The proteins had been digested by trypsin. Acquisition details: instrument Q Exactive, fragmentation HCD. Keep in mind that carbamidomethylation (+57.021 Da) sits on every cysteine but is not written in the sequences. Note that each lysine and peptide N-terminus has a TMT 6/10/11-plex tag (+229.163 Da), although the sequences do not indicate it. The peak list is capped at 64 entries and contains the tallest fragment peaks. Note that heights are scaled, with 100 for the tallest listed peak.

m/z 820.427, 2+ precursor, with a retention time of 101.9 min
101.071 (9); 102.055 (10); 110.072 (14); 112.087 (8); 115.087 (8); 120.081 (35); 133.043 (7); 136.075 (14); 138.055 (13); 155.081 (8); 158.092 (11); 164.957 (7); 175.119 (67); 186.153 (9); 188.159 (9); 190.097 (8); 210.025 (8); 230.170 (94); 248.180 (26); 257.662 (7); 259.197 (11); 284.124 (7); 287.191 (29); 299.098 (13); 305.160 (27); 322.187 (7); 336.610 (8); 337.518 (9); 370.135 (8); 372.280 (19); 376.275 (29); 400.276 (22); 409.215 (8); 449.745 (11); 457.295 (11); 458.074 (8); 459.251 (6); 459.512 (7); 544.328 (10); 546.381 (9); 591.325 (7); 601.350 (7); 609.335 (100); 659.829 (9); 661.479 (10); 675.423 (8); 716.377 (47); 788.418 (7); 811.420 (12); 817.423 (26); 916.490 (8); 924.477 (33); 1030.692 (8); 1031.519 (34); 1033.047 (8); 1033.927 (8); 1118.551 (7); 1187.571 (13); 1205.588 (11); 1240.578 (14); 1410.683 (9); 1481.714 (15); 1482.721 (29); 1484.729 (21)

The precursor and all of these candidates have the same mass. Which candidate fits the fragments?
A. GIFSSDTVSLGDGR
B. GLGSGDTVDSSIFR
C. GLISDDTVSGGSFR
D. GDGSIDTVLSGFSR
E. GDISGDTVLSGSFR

Choice B, GLGSGDTVDSSIFR.

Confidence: 99%
Annotated peaks: {"R-NH3 immonium": 112.087, "F immonium": 120.081, "y1-NH3": 158.092, "y1": 175.119, "cleaved tag": 230.170, "a1": 259.197, "b1": 287.191, "y2-NH3": 305.160, "y2": 322.187, "a2": 372.280, "b2": 400.276, "b3": 457.295, "b4": 544.328, "y5-H2O": 591.325, "b5": 601.350, "y5": 609.335, "b6": 716.377, "parent-H2O²⁺": 811.420, "b7": 817.423, "b8": 916.490, "y8": 924.477, "b9": 1031.519, "b10": 1118.551, "b11-H2O": 1187.571, "b11": 1205.588, "y12": 1240.578}